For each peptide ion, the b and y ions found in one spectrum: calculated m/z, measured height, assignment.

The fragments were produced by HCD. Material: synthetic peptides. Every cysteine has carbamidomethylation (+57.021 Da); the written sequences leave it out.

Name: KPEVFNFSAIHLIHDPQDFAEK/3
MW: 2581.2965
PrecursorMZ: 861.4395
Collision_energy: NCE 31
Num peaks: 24
147.11 244 y1
226.15 266 b2
347.19 133 y3
494.26 222 y4
543.75 133 y9(2+)
635.83 377 b11(2+)
692.37 222 b12(2+)
725.36 111 y12(2+)
748.92 111 b13(2+)
817.42 178 y14(2+)
834.40 932 y7
862.45 999 b7
874.96 244 b15(2+)
949.43 155 y8
991.49 133 y17(2+)
1020.51 244 b9
1065.03 133 y18(2+)
1086.49 311 y9
1118.56 89 b19(2+)
1133.60 311 b10
1199.57 200 y10
1227.61 200 y21(2+)
1312.65 111 y11
1449.71 133 y12

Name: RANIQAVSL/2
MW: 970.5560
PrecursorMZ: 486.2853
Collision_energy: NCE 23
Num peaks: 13
132.10 140 y1
219.13 849 y2
292.17 110 b5(2+)
318.20 40 y3
327.69 350 b6(2+)
377.22 140 b7(2+)
389.24 10 y4
420.74 250 b8(2+)
455.27 40 b4
583.33 190 b5
654.37 569 b6
753.44 999 b7
840.47 180 b8

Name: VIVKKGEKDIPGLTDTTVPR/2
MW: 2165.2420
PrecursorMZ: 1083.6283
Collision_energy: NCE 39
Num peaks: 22
175.12 480 y1
213.16 819 b2
272.17 360 y2
312.23 80 b3
371.24 80 y3
472.29 60 y4
568.42 40 b5
573.34 899 y5
625.44 80 b6
688.36 60 y6
789.41 60 y7
898.51 40 b17(2+)
928.02 80 y17(2+)
959.52 100 y9
997.60 60 b9
1056.57 999 y10
1169.65 679 y11
1284.68 200 y12
1412.77 140 y13
1541.82 60 y14
1598.84 340 y15
1726.93 120 y16

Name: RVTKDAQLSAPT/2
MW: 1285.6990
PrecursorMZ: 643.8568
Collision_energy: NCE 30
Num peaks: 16
217.12 999 y2
256.18 10 b2
288.16 90 y3
357.22 20 b3
375.19 10 y4
400.22 10 b7(2+)
456.77 30 b8(2+)
500.28 40 b9(2+)
535.80 190 b10(2+)
584.33 40 b11(2+)
600.35 60 b5
671.38 20 b6
799.44 40 b7
912.53 70 b8
999.56 80 b9
1070.60 490 b10

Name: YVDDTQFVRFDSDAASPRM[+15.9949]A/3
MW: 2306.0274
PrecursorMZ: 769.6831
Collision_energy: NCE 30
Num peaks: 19
263.14 305 b2
378.17 74 b3
490.24 74 y4
493.19 42 b4
577.28 95 y5
648.31 95 y6
670.31 147 y12(2+)
719.35 116 y7
719.84 74 y13(2+)
722.30 21 b6
793.38 158 y14(2+)
834.38 32 y8
857.40 168 y15(2+)
907.93 210 y16(2+)
921.41 84 y9
965.44 168 y17(2+)
1022.96 999 y18(2+)
1072.49 158 y19(2+)
1183.50 21 y11

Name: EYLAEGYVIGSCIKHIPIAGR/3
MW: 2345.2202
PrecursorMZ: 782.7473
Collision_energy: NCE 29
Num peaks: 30
175.12 50 y1
232.14 40 y2
293.11 589 b2
303.18 50 y3
382.23 20 y7(2+)
406.20 210 b3
446.28 10 y8(2+)
477.23 60 b4
513.31 739 y5
582.84 30 y10(2+)
606.28 40 b5
626.40 130 y6
654.86 400 y12(2+)
663.30 20 b6
711.41 440 y13(2+)
760.94 400 y14(2+)
763.46 250 y7
826.36 30 b7
842.47 220 y15(2+)
870.98 999 y16(2+)
891.55 120 y8
935.50 649 y17(2+)
971.02 789 y18(2+)
1004.64 30 y9
1027.56 340 y19(2+)
1164.67 30 y10
1251.70 30 y11
1308.72 140 y12
1421.80 80 y13
1520.87 10 y14

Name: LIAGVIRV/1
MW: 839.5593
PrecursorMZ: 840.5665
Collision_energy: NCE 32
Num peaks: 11
227.18 270 b2
274.19 170 y2
298.21 110 b3
355.23 629 b4
387.27 120 y3
454.30 999 b5
543.36 130 y5
567.39 180 b6
614.40 120 y6
723.49 799 b7
727.48 50 y7

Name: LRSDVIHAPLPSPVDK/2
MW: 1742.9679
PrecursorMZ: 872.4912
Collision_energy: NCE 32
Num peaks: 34
147.11 65 y1
262.14 344 y2
270.19 65 b2
357.22 16 b3
361.21 33 y3
446.75 279 b8(2+)
458.26 950 y4
472.25 442 b4
495.28 98 b9(2+)
545.29 98 y5
551.82 295 b10(2+)
571.32 213 b5
600.35 16 b11(2+)
642.35 999 y6
643.86 147 b12(2+)
684.40 360 b6
692.39 65 b13(2+)
741.92 164 b14(2+)
755.43 82 y7
799.44 540 b15(2+)
815.95 33 y15(2+)
821.46 557 b7
852.48 557 y8
892.50 835 b8
923.52 279 y9
989.55 65 b9
1060.58 147 y10
1102.64 753 b10
1173.66 49 y11
1272.73 82 y12
1286.72 197 b12
1474.79 33 y14
1482.84 33 b14
1597.87 33 b15

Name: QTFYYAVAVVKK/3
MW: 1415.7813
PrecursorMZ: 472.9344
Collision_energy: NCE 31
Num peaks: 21
147.11 340 y1
230.11 90 b2
237.18 50 y4(2+)
272.69 100 y5(2+)
275.21 350 y2
322.23 110 y6(2+)
357.75 60 y7(2+)
374.28 360 y3
377.18 60 b3
439.28 270 y8(2+)
520.81 210 y9(2+)
540.25 110 b4
544.38 999 y5
594.34 90 y10(2+)
643.45 470 y6
644.87 40 y11(2+)
703.31 70 b5
714.49 420 y7
774.35 100 b6
877.55 190 y8
1040.61 40 y9

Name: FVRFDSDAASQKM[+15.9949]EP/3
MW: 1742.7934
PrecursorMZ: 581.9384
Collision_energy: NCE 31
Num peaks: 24
116.07 999 y1
247.14 50 b2
333.17 40 b5(2+)
368.17 70 y6(2+)
376.69 30 b6(2+)
392.15 80 y3
403.25 70 b3
434.20 260 b7(2+)
469.72 160 b8(2+)
520.24 180 y4
548.76 50 b10(2+)
648.30 90 y5
665.34 210 b5
735.33 320 y6
750.35 190 b13(2+)
752.37 80 b6
806.37 330 y7
814.87 300 b14(2+)
867.40 949 b7
938.44 669 b8
1009.47 330 b9
1096.51 80 b10
1224.56 180 b11
1352.66 100 b12

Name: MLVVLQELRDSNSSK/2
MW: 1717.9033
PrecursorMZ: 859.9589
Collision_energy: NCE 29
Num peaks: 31
147.11 200 y1
234.14 220 y2
245.13 959 b2
321.18 140 y3
344.20 999 b3
435.22 50 y4
443.27 360 b4
522.25 270 y5
556.35 90 b5
582.29 50 y10(2+)
637.28 100 y6
638.83 200 y11(2+)
642.85 40 b11(2+)
684.41 60 b6
688.36 410 y12(2+)
737.90 549 y13(2+)
743.39 50 b13(2+)
793.38 180 y7
794.44 150 y14(2+)
813.45 90 b7
906.46 190 y8
1035.51 340 y9
1082.64 90 b9
1163.57 659 y10
1197.67 210 b10
1276.65 799 y11
1375.72 430 y12
1398.74 110 b12
1474.79 170 y13
1485.77 120 b13
1572.81 90 b14

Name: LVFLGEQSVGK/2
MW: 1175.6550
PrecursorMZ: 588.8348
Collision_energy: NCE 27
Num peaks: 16
147.11 10 y1
204.13 90 y2
213.16 549 b2
303.20 20 y3
360.23 350 b3
390.23 60 y4
409.22 30 y8(2+)
473.31 40 b4
482.76 270 y9(2+)
518.29 60 y5
532.29 30 y10(2+)
647.34 70 y6
704.36 969 y7
817.44 390 y8
964.51 999 y9
1063.58 50 y10

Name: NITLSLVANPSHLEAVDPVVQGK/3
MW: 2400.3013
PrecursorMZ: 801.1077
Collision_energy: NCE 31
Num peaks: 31
147.11 100 y1
204.13 270 y2
228.13 809 b2
329.18 320 b3
332.19 440 y3
431.26 380 y4
442.27 40 b4
529.30 70 b5
627.38 999 y6
642.38 30 b6
646.35 90 y12(2+)
689.87 30 y13(2+)
738.40 290 y14(2+)
741.45 30 b7
742.41 200 y7
795.42 140 y15(2+)
830.94 220 y16(2+)
841.48 90 y8
880.47 260 y17(2+)
912.51 110 y9
937.01 140 y18(2+)
980.53 360 y19(2+)
1037.07 130 y20(2+)
1041.56 140 y10
1087.59 280 y21(2+)
1154.64 110 y11
1291.70 60 y12
1378.73 30 y13
1475.79 150 y14
1589.83 20 y15
1660.87 50 y16